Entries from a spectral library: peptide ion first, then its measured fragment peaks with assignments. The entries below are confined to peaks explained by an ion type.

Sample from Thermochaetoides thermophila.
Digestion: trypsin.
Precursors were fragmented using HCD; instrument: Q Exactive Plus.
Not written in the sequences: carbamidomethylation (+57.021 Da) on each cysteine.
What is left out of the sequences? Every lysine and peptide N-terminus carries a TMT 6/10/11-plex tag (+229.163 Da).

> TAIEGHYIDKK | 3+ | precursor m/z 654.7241
110.071 : 584 [imm. H]
230.170 : 912 [tag ion]
303.222 : 124 [a1]
331.217 : 358 [b1]
367.269 : 999 [y2²⁺]
376.275 : 411 [y1]
402.254 : 308 [b2]
419.734 : 316 [b6²⁺]
481.325 : 166 [y4²⁺]
501.265 : 144 [b7²⁺]
515.338 : 273 [b3]
562.857 : 321 [y5²⁺]
631.388 : 148 [y6²⁺]
644.381 : 441 [b4]
648.723 : 379 [precursor-H2O³⁺]
659.896 : 487 [y7²⁺]
701.402 : 455 [b5]
724.419 : 266 [y8²⁺]
733.534 : 328 [y2]
780.961 : 212 [y9²⁺]
793.953 : 118 [b10²⁺]
794.449 : 139 [b10²⁺ 13C]
810.468 : 134 [a6]
816.479 : 337 [y10²⁺]
838.468 : 242 [b6]
848.559 : 304 [y3]
961.643 : 270 [y4]
1001.525 : 135 [b7]
1124.702 : 151 [y5]
1229.636 : 378 [b9]
Estimated confidence: high, 99%